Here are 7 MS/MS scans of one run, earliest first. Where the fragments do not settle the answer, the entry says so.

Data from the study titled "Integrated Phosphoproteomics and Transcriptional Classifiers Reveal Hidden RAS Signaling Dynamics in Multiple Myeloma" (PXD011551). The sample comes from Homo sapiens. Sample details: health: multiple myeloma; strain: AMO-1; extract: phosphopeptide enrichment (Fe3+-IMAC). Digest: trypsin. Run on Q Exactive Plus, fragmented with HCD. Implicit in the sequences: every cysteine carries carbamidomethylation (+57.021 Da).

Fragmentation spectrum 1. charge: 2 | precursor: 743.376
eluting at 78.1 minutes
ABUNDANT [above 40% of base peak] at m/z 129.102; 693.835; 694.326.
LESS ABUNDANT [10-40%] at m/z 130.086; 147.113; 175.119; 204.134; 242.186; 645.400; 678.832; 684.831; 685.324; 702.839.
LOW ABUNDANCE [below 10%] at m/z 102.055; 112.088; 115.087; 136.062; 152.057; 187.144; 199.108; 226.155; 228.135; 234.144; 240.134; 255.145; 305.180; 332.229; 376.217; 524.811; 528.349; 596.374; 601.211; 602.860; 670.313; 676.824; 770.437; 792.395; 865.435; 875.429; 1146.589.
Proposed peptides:
* LKATVT(+79.97)PS(+79.97)PVKGK, 80%
* LKAT(+79.97)VTPS(+79.97)PVKGK, 15%
Assigned peaks for the leading candidate: y1-H2O (129.102) | y1-NH3 (130.086) | y1 (147.113) | y2 (204.134) | b2 (242.186) | y3 (332.229) | y5 (528.349) | y7 (792.395) | b6-H3PO4 (596.374) | y11-H3PO4 (1146.589) | y8-H3PO4 (875.429)

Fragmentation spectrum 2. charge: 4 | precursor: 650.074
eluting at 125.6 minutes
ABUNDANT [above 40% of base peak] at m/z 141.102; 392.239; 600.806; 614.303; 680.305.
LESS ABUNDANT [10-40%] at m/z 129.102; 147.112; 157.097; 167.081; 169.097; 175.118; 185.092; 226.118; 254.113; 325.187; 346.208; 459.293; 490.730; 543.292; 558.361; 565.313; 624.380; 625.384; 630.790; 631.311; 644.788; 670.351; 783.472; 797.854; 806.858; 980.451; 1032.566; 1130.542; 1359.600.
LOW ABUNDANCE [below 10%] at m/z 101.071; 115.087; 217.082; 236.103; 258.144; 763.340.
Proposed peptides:
* TDSQSVRHS(+79.97)PIAPSSPSPQVLAQK, 45%
* TDS(+79.97)QSVRHSPIAPSSPSPQVLAQK, 25%
* TDSQS(+79.97)VRHSPIAPSSPSPQVLAQK, 15%
Assigned peaks for the leading candidate: y7++ (392.239) | b12++ (680.305) | y7 (783.472) | y5 (558.361) | y1-H2O (129.102) | y4 (459.293) | b9-H3PO4 (980.451) | b11++ (644.788) | b15-H2O++ (806.858) | y3 (346.208) | int. PQV (325.187) | b9-H3PO4++ (490.730) | y1 (147.112) | b12 (1359.600) | imm. Q (101.071) | b14-H2O++ (763.340) | b2 (217.082) | y2-NH3 (258.144)

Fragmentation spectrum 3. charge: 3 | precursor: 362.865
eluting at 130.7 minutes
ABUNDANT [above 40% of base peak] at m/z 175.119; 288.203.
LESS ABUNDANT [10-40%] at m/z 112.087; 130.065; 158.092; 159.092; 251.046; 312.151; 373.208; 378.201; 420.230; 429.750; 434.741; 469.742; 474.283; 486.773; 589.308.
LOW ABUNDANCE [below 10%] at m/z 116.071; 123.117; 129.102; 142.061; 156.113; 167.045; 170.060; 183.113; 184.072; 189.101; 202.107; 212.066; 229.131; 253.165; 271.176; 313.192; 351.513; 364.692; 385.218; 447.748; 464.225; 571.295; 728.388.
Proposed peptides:
* NNLRDWLR, 99%
Mods: none; Molecular formula: C47H75N17O13; Calculated monoisotopic mass: 1085.5730 Da; Bonds covered: 7 of 7; Order taken from the database: none
Assigned peaks: y1 (175.119) | y2 (288.203) | y6++ (429.750) | imm. W (159.092) | y3 (474.283) | y5++ (373.208) | y4 (589.308) | y1-NH3 (158.092) | imm. R-NH3 (112.087) | y7++ (486.773) | int. LRD (385.218) | y3-NH3++ (229.131) | y4-H2O (571.295) | y5-NH3++ (364.692) | y5-NH3 (728.388) | b2-NH3 (212.066) | y2-NH3 (271.176)

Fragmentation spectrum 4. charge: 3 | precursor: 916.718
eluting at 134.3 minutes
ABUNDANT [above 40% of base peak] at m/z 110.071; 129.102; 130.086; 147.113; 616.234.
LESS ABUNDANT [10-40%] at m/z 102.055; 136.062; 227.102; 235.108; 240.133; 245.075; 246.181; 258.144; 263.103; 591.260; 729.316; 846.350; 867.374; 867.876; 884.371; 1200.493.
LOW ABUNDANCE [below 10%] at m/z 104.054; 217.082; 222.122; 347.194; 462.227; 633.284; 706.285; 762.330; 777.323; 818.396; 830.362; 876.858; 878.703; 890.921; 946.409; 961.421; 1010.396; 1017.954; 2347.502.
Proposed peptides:
* DFESHITSYKQNPEQS(+79.97)ADEDAEK, 99%
Mods: phosphorylation on S16; Molecular formula: C112H167N30O49P; Calculated monoisotopic mass: 2747.1236 Da; Bonds covered: 10 of 22; Order taken from the database: D1-F2, E3-H5, S8-S16, A21-E22
Assigned peaks: y1-H2O (129.102) | y1 (147.113) | y1-NH3 (130.086) | imm. H (110.071) | b5 (616.234) | imm. E (102.055) | a2 (235.108) | b6 (729.316) | y11-H3PO4 (1200.493) | y15-H3PO4++ 13C (867.876) | b2 (263.103) | y8-H3PO4 (846.350) | y2-H2O (258.144) | int. DE (245.075) | int. PE (227.102) | y5 (591.260) | y15-H3PO4++ (867.374) | int. ES (217.082) | y3 (347.194) | y18-H3PO4++ (1017.954) | y7 (777.323) | y6 (706.285) | b7 (830.362) | y4 (462.227) | y17-H3PO4++ (961.421) | y17++ (1010.396)

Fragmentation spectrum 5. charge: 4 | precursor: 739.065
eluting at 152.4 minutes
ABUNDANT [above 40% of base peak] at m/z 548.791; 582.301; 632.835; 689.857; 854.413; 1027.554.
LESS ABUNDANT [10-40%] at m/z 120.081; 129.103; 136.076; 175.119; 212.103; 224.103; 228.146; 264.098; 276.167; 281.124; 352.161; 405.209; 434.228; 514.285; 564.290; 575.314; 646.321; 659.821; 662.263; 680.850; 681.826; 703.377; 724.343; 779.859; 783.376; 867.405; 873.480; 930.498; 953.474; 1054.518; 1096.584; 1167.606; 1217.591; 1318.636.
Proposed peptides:
* RAPSTS(+79.97)PS(+79.97)FEGTQETYTVAHEENVR, 50%
* RAPS(+79.97)TSPS(+79.97)FEGTQETYTVAHEENVR, 20%
* RAPST(+79.97)SPS(+79.97)FEGTQETYTVAHEENVR, 10%
* RAPS(+79.97)TS(+79.97)PSFEGTQETYTVAHEENVR, 5%
Assigned peaks for the leading candidate: y7 (854.413) | b6-H3PO4 (582.301) | imm. F (120.081) | y6 (783.376) | y9 (1054.518) | y1 (175.119) | y5 (646.321) | y11++ (659.821) | b6-H2O (662.263) | y15++ (867.405) | y12++ (724.343) | y13-NH3++ (779.859) | b2 (228.146) | y10 (1217.591) | y8 (953.474) | imm. Y (136.076) | y11 (1318.636)

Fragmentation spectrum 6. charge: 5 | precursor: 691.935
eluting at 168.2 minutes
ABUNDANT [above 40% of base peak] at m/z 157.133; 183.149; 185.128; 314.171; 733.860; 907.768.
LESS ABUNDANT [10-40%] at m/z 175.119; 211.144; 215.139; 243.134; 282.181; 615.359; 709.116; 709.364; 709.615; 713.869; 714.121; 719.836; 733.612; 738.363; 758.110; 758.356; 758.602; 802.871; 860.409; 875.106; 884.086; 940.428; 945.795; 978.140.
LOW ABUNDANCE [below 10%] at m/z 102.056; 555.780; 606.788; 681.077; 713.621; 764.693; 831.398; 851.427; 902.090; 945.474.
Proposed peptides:
* ALELPLAASSIPRPRT(+79.97)PS(+79.97)PESHRSPAEGSER, 25%
* ALELPLAAS(+79.97)SIPRPRTPS(+79.97)PESHRSPAEGSER, 15%
* ALELPLAASS(+79.97)IPRPRTPS(+79.97)PESHRSPAEGSER, 15%
Assigned peaks for the leading candidate: a2 (157.133) | b2 (185.128) | b3 (314.171) | y13++ (719.836) | y15-H3PO4++ (802.871) | int. PLA (282.181) | y25+++ (940.428) | y1 (175.119) | y11++ (606.788) | imm. E (102.056)

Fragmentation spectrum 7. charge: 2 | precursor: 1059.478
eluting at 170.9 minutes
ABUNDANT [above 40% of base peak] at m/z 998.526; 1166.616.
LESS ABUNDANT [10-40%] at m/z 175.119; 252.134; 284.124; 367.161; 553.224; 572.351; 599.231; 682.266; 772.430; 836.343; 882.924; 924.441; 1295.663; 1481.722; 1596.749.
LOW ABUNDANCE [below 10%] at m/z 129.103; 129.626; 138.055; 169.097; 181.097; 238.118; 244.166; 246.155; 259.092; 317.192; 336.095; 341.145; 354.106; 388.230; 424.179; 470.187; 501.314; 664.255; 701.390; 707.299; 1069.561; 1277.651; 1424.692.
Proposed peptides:
* ATT(+79.97)PADGEEPAPEAEALAAAR, 95%
Mods: phosphorylation on T3; Molecular formula: C85H137N24O37P; Calculated monoisotopic mass: 2116.9314 Da; Bonds covered: 16 of 20; Order taken from the database: A1-T3, P4-A5, P12-E13
Assigned peaks: y12 (1166.616) | y10 (998.526) | y13 (1295.663) | int. PADGEE (599.231) | y15 (1481.722) | int. PAD (284.124) | y19-H3PO4++ (924.441) | y18++ (882.924) | y1 (175.119) | y6 (572.351) | y16 (1596.749) | y8 (772.430) | y4 (388.230) | int. PADGE (470.187) | b3 (354.106) | y3 (317.192) | y11 (1069.561) | int. PA (169.097) | y2 (246.155) | y13-H2O (1277.651) | int. EE (259.092) | int. PADG (341.145) | y14 (1424.692) | y5 (501.314) | y7 (701.390) | b3-H2O (336.095)